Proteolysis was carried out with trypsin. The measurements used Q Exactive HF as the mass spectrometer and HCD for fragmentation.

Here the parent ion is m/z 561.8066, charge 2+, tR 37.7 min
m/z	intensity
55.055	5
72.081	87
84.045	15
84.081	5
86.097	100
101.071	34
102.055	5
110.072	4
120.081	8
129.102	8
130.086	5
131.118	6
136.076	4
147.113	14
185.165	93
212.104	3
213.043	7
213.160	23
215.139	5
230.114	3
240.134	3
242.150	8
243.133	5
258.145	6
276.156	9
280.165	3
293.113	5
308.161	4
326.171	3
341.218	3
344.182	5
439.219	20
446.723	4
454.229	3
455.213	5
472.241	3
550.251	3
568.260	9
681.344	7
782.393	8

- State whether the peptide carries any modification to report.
  No, nothing to report.

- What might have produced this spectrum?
  * VLQTLEYEK (near certain, 99%)

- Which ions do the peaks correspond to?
  immonium V 72.08
immonium E-H2O 84.05
immonium K-NH3 84.08
immonium L/I 86.10
immonium Q 101.07
immonium E 102.06
y_1-H2O 129.10
y_1-NH3 130.09
immonium Y 136.08
y_1 147.11
a_2 185.17
int(QT-H2O) 212.10
b_2 213.16
int(TL) 215.14
int(QT) 230.11
int(LQ) 242.15
int(LE) 243.13
y_2-H2O 258.15
y_2 276.16
int(EY) 293.11
int(TLE-H2O) 326.17
b_3 341.22
int(TLE) 344.18
y_3 439.22
y_7-H2O++ 446.72
int(QTLE) 472.24
y_4-H2O 550.25
y_4 568.26
y_5 681.34
y_6 782.39

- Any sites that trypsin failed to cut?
  It has none.

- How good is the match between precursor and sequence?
  m/z (calc) = 561.8057; error = +1.6 ppm.

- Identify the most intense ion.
  m/z 86.097 is immonium L/I: the immonium ion of leucine or isoleucine.

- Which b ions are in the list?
  b2 and b3.